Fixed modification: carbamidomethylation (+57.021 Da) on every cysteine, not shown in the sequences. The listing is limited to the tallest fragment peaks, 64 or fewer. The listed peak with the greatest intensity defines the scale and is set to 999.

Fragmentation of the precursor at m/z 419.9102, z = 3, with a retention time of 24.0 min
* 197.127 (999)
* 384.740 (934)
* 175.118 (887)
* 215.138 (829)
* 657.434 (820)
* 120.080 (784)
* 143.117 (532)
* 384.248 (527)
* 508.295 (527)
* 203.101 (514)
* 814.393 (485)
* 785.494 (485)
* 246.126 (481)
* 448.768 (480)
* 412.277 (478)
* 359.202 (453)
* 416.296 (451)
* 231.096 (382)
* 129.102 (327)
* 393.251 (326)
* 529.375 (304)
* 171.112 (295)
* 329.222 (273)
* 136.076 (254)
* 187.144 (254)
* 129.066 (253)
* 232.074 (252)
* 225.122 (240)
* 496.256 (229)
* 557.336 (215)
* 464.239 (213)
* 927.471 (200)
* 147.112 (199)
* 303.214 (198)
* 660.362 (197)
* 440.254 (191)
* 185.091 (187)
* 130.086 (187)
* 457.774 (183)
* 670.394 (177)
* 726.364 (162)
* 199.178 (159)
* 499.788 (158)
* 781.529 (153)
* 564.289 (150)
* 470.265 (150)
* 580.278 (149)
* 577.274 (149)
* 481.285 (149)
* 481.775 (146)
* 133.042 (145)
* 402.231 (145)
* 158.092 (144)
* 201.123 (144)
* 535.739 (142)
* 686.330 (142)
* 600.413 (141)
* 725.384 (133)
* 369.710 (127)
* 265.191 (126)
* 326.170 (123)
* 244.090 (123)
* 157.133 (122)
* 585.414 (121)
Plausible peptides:
* ELTEQGALLKR (0.99)
Elemental formula: C54H96N16O18
Theoretical neutral mass: 1256.7089 Da
Bonds covered: 9 of 10
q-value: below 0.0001
Neutral mass: 1256.709 Da
Residues the ladder does not order: E1-L2
Fragment annotation:
- 384.740: y(7)-NH3^2
- 175.118: y(1)
- 215.138: a(2)
- 657.434: y(6)
- 508.295: y(9)^2
- 785.494: y(7)
- 448.768: y(8)-H2O^2
- 416.296: y(3)
- 393.251: y(7)^2
- 529.375: y(4)
- 329.222: y(6)^2
- 225.122: b(2)-H2O
- 303.214: y(2)
- 457.774: y(8)^2
- 499.788: y(9)-NH3^2
- 158.092: y(1)-NH3
- 600.413: y(5)
- 265.191: y(4)^2
- 326.170: b(3)-H2O

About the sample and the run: Sample source (organism): Caenorhabditis elegans. The sample: material: embryos; treatment: heat stress (26 °C); extract: GFP-Trap immunoprecipitation. The digesting enzyme was trypsin. Instrument: Orbitrap Exploris 480 (fragmentation by HCD).